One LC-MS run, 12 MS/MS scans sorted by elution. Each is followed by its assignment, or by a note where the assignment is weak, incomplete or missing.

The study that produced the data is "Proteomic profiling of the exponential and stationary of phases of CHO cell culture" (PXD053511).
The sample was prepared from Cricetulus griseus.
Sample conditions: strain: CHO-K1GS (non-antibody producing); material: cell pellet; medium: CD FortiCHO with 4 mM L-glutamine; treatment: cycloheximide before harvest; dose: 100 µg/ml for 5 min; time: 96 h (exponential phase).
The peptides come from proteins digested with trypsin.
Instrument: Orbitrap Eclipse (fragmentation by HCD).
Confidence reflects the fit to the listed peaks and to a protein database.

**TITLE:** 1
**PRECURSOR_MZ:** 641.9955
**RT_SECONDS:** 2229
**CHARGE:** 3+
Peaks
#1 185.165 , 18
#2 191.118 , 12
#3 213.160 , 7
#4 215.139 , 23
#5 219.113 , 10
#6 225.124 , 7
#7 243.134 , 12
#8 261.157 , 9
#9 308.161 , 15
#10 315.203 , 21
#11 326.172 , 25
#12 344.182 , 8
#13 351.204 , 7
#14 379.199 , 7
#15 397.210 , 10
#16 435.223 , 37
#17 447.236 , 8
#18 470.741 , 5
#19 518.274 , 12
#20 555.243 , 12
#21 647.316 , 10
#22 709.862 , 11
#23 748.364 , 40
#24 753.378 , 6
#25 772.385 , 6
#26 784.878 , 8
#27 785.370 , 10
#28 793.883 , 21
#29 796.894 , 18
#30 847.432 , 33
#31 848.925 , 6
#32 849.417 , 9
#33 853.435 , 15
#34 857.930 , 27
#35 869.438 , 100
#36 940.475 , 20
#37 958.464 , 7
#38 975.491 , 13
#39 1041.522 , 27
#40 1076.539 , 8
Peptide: AFLSSPDHVNRPIN[+0.9840]GNGK (speculative, 25%); else AFLSSPDHVNRPINGN[+0.9840]GK (speculative, 20%); else AFLSSPDHVN[+0.9840]RPINGNGK (speculative, 5%); else something unlisted (tentative, 50%)
The site of the modification is ambiguous.
Fragment matches (best match):
  191.12 a2
  219.11 b2
  709.86 y13++
  753.38 y14++
  796.89 y15++
  853.44 y16++

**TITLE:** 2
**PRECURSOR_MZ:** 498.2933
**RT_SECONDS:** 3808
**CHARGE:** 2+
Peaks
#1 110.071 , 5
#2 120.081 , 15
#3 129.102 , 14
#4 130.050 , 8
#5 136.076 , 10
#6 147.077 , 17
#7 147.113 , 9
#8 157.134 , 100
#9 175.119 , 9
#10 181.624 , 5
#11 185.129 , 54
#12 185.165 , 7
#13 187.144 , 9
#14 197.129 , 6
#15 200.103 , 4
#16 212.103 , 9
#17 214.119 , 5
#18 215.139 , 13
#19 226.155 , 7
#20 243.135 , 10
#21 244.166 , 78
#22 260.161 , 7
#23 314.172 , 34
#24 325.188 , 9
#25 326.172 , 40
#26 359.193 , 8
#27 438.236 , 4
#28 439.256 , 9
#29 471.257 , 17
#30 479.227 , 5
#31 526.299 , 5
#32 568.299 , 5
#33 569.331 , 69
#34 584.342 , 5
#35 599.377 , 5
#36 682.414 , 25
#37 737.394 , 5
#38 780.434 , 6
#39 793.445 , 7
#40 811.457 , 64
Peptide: AIELPIDPK (firm, 99%)
Modifications: none | Elemental formula: C46H78N10O14 | Calculated monoisotopic mass: 994.5699 Da
Fragment matches:
  129.10 y1-H2O
  147.11 y1
  157.13 a2
  185.13 b2
  215.14 int IE-CO
  226.16 y2-H2O
  243.14 int IE
  244.17 y2
  314.17 b3
  326.17 int PID
  359.19 y3
  439.26 int LPID
  569.33 y5
  682.41 y6
  793.45 y7-H2O
  811.46 y7

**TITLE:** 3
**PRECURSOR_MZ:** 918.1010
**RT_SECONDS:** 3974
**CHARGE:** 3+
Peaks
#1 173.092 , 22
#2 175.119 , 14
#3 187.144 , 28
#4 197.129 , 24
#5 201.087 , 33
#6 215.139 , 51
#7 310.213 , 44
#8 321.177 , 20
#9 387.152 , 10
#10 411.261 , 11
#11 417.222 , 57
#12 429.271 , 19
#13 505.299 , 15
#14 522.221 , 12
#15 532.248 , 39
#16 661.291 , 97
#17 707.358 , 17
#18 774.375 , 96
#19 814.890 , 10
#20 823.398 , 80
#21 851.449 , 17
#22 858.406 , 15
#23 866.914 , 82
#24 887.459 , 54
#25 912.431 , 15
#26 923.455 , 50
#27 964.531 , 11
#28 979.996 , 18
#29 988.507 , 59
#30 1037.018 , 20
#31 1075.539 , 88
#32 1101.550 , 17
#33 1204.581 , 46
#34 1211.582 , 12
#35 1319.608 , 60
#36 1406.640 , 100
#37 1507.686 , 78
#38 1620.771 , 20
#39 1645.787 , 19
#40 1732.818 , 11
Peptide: AEEGYENLLSPSDM[+15.9949]NHLKSDALSSK selected as M+1 (good, 85%); else AEEGYENLLSP[+15.9949]SDMNHLKSDALSSK selected as M+1 (speculative, 10%)
The site of the modification is ambiguous.
Modifications: oxidation on M14 | Elemental formula: C115H183N31O45S | Calculated monoisotopic mass: 2750.2705 Da
Fragment matches (best match):
  173.09 a2
  201.09 b2
  321.18 y3
  387.15 b4
  411.26 int LLSP
  505.30 y5
  707.36 y7
  814.89 y15-NH3++
  823.40 y15++
  858.41 y16-NH3++
  866.91 y16++
  923.46 y17++
  980.00 y18++
  1037.02 y19++
  1101.55 y20++
  1211.58 y22++
  1645.79 y15
  1732.82 y16

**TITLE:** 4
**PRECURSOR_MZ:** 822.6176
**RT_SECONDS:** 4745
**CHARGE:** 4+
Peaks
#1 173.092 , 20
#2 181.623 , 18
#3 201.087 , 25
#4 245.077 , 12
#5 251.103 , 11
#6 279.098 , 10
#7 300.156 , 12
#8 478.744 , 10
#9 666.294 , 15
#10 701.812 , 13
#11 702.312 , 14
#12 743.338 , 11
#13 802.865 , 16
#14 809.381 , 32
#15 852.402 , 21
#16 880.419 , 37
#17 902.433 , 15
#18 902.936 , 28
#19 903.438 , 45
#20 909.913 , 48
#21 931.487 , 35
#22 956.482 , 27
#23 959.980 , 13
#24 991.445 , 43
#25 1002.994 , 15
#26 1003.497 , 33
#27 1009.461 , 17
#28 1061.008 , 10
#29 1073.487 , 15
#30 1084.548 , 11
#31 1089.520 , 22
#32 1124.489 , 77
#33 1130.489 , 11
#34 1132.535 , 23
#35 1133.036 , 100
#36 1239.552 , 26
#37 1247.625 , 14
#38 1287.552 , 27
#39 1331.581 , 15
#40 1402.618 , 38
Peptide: EPVTRDEAEDYYDVIDHPMDFQTMQNK selected as M+1 (tentative, 60%); else something unlisted (tentative, 40%)
Fragment matches:
  802.87 y13++
  809.38 b7-H2O
  852.40 y14++
  880.42 b8-H2O
  909.91 y15++
  991.45 y16++
  1009.46 b9-H2O
  1124.49 b10-H2O
  1130.49 y18++
  1239.55 y10
  1287.55 b11-H2O

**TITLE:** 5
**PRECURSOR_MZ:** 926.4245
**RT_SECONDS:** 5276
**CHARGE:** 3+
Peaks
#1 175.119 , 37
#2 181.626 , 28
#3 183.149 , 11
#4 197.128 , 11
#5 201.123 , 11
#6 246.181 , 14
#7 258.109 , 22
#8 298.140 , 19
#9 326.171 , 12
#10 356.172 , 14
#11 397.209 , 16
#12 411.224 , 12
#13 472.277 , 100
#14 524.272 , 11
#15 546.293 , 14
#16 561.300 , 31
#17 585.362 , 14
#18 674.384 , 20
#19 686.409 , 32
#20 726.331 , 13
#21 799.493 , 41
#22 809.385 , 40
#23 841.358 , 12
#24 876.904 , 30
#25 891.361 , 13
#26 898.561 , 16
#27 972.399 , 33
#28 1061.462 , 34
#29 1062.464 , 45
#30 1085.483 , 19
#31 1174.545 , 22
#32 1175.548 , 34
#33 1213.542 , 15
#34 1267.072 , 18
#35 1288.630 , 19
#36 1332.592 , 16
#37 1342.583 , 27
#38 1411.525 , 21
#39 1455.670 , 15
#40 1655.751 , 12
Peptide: ADALTS[+79.9663]LHGDDQDSEDEVLTIPEVK (tentative, 40%); else ADALTSLHGDDQDS[+79.9663]EDEVLTIPEVK (speculative, 25%); else ADALT[+79.9663]SLHGDDQDSEDEVLTIPEVK (speculative, 15%); else something unlisted (speculative, 20%)
The site of the modification is ambiguous.
From protein: Cation-independent mannose-6-phosphate receptor (Igf2r, A0A8C2MX50) | Protein's organism: Cricetulus griseus
Fragment matches (best match):
  246.18 y2
  258.11 b3
  326.17 int PEV
  472.28 y4
  585.36 y5
  686.41 y6
  799.49 y7
  891.36 b17-H3PO4++
  898.56 y8
  1267.07 b24-H3PO4++

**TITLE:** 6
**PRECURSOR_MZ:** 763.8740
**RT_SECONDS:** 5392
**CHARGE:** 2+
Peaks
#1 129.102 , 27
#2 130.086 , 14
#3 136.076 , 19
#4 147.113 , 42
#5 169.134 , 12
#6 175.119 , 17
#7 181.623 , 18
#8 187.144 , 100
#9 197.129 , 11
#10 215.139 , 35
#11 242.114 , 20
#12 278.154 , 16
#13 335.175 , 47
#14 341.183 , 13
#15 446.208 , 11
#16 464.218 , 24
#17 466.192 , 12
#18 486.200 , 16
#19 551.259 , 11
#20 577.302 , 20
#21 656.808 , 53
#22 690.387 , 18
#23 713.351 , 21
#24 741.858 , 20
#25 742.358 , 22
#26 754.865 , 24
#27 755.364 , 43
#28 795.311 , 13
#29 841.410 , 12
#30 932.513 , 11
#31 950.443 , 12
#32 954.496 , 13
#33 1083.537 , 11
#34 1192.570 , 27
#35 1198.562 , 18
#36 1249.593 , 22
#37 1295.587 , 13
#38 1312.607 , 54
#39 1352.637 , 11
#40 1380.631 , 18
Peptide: TLNDELEIIEGMK and a sodium ion in place of a proton (+21.982 Da), position not fixed by the fragments (good, 90%)
Fragment matches:
  129.10 y1-H2O
  130.09 y1-NH3
  147.11 y1
  187.14 a2
  197.13 b2-H2O
  215.14 b2
  278.15 y2
  335.18 y3
  446.21 y4-H2O
  464.22 y4
  466.19 b4
  577.30 y5
  656.81 y11++
  690.39 y6
  713.35 y12++
  754.87 parent-H2O++
  755.36 parent-NH3++
  932.51 y8
  950.44 b8
  1192.57 b10
  1198.56 y10
  1249.59 b11
  1295.59 y11-NH3
  1312.61 y11
  1352.64 a12
  1380.63 b12

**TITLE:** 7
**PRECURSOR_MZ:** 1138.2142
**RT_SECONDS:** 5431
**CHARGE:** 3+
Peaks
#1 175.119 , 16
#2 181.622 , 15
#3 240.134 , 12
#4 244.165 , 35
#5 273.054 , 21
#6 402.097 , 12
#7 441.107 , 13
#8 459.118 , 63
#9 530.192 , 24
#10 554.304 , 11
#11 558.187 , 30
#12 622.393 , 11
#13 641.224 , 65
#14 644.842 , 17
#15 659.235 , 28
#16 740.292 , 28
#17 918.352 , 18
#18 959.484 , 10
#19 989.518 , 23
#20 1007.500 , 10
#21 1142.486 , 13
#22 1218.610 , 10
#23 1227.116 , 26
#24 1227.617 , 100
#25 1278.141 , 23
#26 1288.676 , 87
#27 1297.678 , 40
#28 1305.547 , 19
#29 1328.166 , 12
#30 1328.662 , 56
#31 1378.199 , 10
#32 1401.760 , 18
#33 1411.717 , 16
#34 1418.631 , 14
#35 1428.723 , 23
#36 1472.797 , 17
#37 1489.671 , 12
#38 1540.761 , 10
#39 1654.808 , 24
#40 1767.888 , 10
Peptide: C[+39.9949]EEGVTVTTPSMSGTGSYLALPALTNTHHELR (tentative, 40%); else something unlisted (tentative, 60%)
Fragment matches:
  175.12 y1
  273.05 b2
  402.10 b3
  441.11 b4-H2O
  459.12 b4
  530.19 a5
  554.30 y4
  558.19 b5
  641.22 b6-H2O
  644.84 y11++
  659.24 b6
  740.29 b7-H2O
  1007.50 y8
  1218.61 y23-NH3++
  1227.12 y23++
  1288.68 y11
  1328.17 y25++
  1401.76 y12
  1472.80 y13

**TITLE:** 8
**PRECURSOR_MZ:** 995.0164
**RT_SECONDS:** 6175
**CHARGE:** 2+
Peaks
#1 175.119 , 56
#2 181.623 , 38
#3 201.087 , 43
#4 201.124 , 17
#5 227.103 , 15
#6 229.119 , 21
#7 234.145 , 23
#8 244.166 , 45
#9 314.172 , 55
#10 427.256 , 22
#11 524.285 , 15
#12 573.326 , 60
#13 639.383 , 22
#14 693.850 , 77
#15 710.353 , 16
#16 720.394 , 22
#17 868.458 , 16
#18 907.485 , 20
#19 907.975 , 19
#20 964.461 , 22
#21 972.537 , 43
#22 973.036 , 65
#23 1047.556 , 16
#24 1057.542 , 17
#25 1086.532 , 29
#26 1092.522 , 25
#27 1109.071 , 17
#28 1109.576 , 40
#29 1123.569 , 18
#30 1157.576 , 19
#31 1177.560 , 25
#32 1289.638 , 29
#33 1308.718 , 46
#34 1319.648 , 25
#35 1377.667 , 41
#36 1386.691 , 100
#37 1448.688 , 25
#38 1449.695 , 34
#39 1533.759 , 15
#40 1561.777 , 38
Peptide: EAIILENLQEDFPEISK selected as M+1 (firm, 98%)
Modifications: none | Elemental formula: C89H142N20O31 | Calculated monoisotopic mass: 1987.0150 Da
Fragment matches:
  201.09 b2
  234.15 y2
  314.17 b3
  427.26 b4
  573.33 y5
  720.39 y6
  964.46 y8
  1092.52 y9
  1319.65 y11
  1448.69 y12
  1449.70 y12 iso1
  1561.78 y13

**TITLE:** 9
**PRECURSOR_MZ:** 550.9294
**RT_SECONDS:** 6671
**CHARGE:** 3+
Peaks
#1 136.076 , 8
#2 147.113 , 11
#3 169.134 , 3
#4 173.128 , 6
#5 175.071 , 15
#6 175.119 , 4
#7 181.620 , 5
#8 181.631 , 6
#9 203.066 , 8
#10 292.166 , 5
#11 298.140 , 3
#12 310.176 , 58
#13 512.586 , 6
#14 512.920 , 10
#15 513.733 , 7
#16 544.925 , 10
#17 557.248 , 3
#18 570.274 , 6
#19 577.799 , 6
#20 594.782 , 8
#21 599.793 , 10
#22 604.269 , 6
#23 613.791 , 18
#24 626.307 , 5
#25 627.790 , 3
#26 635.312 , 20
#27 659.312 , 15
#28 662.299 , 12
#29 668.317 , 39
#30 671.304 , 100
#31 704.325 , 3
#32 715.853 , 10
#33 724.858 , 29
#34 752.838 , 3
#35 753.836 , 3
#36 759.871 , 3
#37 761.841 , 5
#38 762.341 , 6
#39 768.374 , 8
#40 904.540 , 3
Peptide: DSIFSNLIGQLDYK, carrying a calcium ion in place of two protons (+37.947 Da) at an undetermined site (tentative, 40%); else something unlisted (tentative, 60%)
Fragment matches:
  136.08 Y immonium
  147.11 y1
  175.07 a2
  203.07 b2
  292.17 y2-H2O
  298.14 b3-H2O
  310.18 y2
  512.59 y13+++
  512.92 y13+++ iso1
  544.93 parent-H2O+++
  594.78 y10++
  659.31 y11-H2O++
  668.32 y11++
  715.85 y12-H2O++
  724.86 y12++
  768.37 y13++

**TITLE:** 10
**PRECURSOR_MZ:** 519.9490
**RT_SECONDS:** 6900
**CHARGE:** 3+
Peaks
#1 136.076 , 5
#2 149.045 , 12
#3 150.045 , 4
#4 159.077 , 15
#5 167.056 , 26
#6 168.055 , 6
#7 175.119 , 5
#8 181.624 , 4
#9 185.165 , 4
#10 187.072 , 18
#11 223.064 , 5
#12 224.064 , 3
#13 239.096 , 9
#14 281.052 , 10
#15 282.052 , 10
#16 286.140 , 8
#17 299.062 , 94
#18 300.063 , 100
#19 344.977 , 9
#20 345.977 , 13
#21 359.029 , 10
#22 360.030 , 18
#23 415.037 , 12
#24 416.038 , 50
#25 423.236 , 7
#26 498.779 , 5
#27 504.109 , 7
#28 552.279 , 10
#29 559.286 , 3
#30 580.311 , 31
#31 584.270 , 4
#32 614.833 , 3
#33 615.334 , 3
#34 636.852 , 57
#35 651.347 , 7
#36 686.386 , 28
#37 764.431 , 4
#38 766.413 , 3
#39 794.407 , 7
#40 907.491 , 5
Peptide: unidentified

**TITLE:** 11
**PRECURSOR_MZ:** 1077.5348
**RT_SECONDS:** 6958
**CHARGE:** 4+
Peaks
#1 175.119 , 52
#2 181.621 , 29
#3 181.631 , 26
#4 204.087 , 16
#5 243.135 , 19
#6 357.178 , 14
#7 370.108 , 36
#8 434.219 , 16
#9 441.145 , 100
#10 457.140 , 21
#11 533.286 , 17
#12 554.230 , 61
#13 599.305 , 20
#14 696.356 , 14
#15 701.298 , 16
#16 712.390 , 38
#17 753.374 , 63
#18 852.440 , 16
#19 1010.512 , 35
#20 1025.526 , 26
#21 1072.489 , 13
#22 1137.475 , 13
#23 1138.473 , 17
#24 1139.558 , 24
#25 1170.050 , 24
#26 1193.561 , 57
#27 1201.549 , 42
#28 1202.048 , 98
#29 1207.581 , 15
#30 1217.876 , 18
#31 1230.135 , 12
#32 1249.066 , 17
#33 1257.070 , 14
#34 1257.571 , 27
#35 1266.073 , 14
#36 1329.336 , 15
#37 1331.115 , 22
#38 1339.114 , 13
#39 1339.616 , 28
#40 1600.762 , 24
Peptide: IEIENIPC[+57.0215]EFVQNFDPHYPIILGGLGNSEGTVGYVQMR selected as M+1 (good, 85%); else something unlisted (speculative, 15%)
Modifications: carbamidomethylation on C8 | Elemental formula: C193H293N49O59S2 | Calculated monoisotopic mass: 4305.0875 Da | From protein: BMS1, ribosome biogenesis factor (Bms1, G3HKS8) | Protein's organism: Cricetulus griseus
Fragment matches:
  175.12 y1
  243.14 b2
  357.18 int IEN
  434.22 y3
  533.29 y4
  599.31 b5
  696.36 y5
  712.39 b6
  753.37 y6
  852.44 y7
  1010.51 y9
  1139.56 y10

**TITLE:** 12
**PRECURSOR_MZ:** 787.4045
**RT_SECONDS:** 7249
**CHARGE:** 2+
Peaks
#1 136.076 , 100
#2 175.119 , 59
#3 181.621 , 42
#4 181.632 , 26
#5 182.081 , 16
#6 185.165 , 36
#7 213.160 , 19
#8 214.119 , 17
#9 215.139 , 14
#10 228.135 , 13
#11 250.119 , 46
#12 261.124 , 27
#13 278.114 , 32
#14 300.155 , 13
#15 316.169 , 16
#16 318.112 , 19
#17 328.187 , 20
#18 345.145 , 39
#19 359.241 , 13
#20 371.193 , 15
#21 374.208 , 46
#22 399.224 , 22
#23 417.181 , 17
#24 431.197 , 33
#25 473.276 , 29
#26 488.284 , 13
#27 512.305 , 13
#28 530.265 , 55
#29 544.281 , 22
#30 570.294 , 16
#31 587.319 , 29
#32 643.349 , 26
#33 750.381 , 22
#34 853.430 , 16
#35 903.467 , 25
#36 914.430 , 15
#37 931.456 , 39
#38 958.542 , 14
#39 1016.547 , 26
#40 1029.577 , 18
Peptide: VLDAMLPYLVNYY (firm, 99%)
Modifications: none | Elemental formula: C76H112N14O20S | Calculated monoisotopic mass: 1572.7898 Da
Fragment matches:
  136.08 Y immonium
  182.08 y1
  185.17 a2
  213.16 b2
  214.12 int VN
  250.12 int NY-CO
  261.12 int PY
  278.11 int NY
  300.16 int LDA
  316.17 int AML
  318.11 int DAM
  328.19 b3
  345.15 y2
  374.21 int LPY
  399.22 b4
  431.20 int LDAM
  473.28 int PYLV
  530.27 b5
  587.32 int PYLVN
  643.35 b6
  750.38 int PYLVNY
  903.47 b8
  914.43 y7-NH3
  931.46 y7
  1016.55 b9